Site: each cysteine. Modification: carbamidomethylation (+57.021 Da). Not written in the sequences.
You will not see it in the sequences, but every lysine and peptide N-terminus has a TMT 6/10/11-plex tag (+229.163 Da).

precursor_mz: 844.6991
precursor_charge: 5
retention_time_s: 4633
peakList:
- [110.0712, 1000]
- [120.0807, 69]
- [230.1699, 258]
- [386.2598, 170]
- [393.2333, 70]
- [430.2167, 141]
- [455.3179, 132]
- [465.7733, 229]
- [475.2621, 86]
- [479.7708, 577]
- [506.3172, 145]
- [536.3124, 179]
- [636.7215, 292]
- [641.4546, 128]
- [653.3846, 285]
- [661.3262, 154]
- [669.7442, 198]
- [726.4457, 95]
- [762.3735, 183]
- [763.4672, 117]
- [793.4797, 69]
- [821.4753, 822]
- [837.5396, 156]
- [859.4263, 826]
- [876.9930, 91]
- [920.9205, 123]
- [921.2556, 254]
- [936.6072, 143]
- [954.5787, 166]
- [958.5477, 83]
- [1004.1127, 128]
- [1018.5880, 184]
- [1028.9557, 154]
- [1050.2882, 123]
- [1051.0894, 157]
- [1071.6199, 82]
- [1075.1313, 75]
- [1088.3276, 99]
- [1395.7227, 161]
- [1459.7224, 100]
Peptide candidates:
  YIFPAHLPKPTLAVIGLIKPLGSM(ox)VPTGETQAR, 90%
Mods: oxidation on M24
Elemental formula: C188[13C]12H327N44[15N]3O49S
Monoisotopic mass: 4218.4575 Da
Cleavages seen: 15 of 32
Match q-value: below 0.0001
Organism: Mus musculus
Neutral mass: 4218.459 Da
Stretches of unproven order: P4-A5, P8-K9, P10-A13, I15-G16, L17-K19, P20-V25, G28-E29, T30-R33
Peak labels:
| m/z | ion |
|---|---|
| 475.26 | y_4+ |
| 661.33 | y_6+ +GE |
| 762.37 | y_7+ +T |
| 859.43 | y_8+ +P |
| 430.22 | y_8++ |
| 1459.72 | y_14+ |
| 1050.29 | y_26+++ |
| 393.23 | b_1+ +Y |
| 506.32 | b_2+ +I |
| 653.38 | b_3+ +F |
| 821.48 | b_5+ +PA |
| 479.77 | b_6++ +H |
| 1071.62 | b_7+ +L |
| 536.31 | b_7++ |
| 763.47 | b_9++ +PK |
| 954.58 | b_13++ |
| 636.72 | b_13+++ |
| 1004.11 | b_14++ +V |
| 669.74 | b_14+++ |
| 726.45 | b_16+++ +IG |
| 920.92 | b_19+++ +LIK |
| 1395.72 | y_14-CH4SO+ |
| 793.48 | a_5+ |
| 455.32 | internal PK |
| 641.45 | internal GLIK |
| 837.54 | internal PKPTLA |
| 110.07 | Imm-H |
| 120.08 | Imm-F |
| 230.17 | whole tag |
| 921.26 | b_19+++ isotope |

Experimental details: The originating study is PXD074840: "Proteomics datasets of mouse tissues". Species sampled: Mus musculus. The sample: strain: C57BL/6N; sex: male and female mixed in TMT set. Proteins were subjected to digestion with trypsin. The peptide ions were fragmented by HCD; the mass spectrometer was Orbitrap Exploris 240.